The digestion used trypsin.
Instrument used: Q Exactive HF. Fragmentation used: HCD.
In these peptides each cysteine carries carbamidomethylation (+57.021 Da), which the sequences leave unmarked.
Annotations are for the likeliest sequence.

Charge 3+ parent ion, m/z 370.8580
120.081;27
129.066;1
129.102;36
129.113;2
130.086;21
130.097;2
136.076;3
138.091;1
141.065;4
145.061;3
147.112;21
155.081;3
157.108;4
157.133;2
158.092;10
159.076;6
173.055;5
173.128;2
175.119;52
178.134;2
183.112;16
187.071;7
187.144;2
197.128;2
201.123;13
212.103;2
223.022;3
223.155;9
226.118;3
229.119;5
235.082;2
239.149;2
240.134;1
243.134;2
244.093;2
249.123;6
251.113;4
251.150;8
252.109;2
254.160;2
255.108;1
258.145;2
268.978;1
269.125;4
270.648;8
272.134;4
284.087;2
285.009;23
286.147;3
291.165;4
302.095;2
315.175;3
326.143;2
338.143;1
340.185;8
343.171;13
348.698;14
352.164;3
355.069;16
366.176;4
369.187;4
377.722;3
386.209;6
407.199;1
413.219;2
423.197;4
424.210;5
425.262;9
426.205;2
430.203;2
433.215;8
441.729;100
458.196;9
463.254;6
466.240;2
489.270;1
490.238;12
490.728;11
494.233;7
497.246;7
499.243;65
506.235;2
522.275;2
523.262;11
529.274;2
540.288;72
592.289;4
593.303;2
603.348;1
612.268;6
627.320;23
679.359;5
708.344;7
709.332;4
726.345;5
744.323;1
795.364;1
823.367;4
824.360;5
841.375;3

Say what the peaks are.
129.113 = Imm-R | 145.061 = internal DG-CO | 155.081 = internal PG | 157.108 = y1-H2O | 158.092 = y1-NH3 | 159.076 = internal GE-CO | 173.055 = internal DG | 175.119 = y1 | 187.071 = internal GE | 201.123 = a2 | 212.103 = internal PN | 229.119 = b2 | 254.160 = internal RP | 258.145 = a3 | 269.125 = internal GPN | 270.648 = y5^2 | 272.134 = y2-NH3 | 284.087 = internal DGE-H2O | 286.147 = b5^2 | 302.095 = internal DGE | 340.185 = y6-NH3^2 | 343.171 = internal GER | 348.698 = y6^2 | 366.176 = internal PGPN | 369.187 = y3-NH3 | 413.219 = y7^2 | 426.205 = y4-NH3 | 433.215 = y8-NH3^2 | 441.729 = y8^2 | 458.196 = internal DGER | 490.238 = y9-H2O^2 | 490.728 = y9-NH3^2 | 499.243 = y9^2 | 523.262 = y5-NH3 | 540.288 = y5 | 679.359 = y6-NH3

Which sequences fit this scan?
LDGERPGPNR
Conf.: 99%
Next best: n/a

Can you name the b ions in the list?
b2 and b5.